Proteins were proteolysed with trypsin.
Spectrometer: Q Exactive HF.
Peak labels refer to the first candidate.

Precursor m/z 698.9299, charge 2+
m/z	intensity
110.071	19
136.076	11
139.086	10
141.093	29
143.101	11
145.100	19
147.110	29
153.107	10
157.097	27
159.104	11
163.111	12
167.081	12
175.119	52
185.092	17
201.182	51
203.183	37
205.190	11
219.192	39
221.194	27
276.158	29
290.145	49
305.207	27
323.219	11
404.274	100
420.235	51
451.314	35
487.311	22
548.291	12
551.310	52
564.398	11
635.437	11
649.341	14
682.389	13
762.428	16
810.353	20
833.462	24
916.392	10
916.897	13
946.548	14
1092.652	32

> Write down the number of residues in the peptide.
Peptide length = 7 residues.

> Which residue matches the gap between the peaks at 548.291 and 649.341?
The distance between the peaks is 101.050, which fits the residue mass of threonine (T), 101.048.

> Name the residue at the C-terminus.
K = lysine.

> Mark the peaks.
451.314: y1+, 564.398: y2+, 635.437: y3+, 420.235: b1+, 548.291: b2+, 649.341: b3+, 762.428: b4+, 833.462: b5+, 946.548: b6+

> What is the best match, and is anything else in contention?
1. (+304.21)-DQTLALK(+304.21) (prob. 99%)

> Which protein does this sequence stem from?
JHE-like carboxylesterase 1 (C7M84_015704, A0A423SQ32), residues 172 to 178 (other genes whose proteins hold it: 4).